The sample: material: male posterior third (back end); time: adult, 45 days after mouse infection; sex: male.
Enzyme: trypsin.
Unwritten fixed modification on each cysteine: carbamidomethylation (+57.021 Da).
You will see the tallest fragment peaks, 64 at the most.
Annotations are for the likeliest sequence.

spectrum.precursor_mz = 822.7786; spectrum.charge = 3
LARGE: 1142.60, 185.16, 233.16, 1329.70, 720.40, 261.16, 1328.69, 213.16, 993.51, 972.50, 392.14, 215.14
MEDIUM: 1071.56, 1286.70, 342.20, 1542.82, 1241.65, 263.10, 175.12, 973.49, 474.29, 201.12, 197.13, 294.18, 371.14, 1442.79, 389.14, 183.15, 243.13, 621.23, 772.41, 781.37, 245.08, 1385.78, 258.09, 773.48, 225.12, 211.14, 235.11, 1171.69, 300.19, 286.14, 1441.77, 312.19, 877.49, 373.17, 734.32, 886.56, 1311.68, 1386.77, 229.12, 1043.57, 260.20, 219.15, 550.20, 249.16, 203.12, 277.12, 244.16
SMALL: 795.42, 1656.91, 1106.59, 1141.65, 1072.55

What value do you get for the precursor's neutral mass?
Using (m/z − 1.00728) × 3, the mass is 2465.314 Da.

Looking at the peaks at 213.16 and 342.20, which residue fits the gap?
That is a gap of 129.04, so it matches glutamate (E) (residue mass 129.04).

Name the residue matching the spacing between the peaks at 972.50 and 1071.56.
The residue matching the gap of 99.06 is valine (V), residue mass 99.07.

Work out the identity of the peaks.
175.12 = y1 +R, 720.40 = y6, 972.50 = y8 +HD, 1071.56 = y9 +V, 1142.60 = y10 +A, 1241.65 = y11 +V, 1328.69 = y12 +S, 1441.77 = y13 +L, 1542.82 = y14 +T, 213.16 = b2 +LV, 342.20 = b3 +E, 1311.68 = y12-NH3, 185.16 = a2, 286.14 = int(DIG), 294.18 = int(PLT-H2O), 300.19 = int(LSV), 312.19 = int(PLT), 373.17 = int(LGSD)

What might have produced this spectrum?
LVELGSDPLTLSVAVHDIGEFVR
Probability: 0.99
Alternative assignments: n/a
Likely co-fragmented peptide: IFVDDGLLSLVVLDK [z=2] - 261.16 = b2, 474.29 = y4, 773.48 = y7, 886.56 = y8, 1171.69 = y11, 1385.78 = y13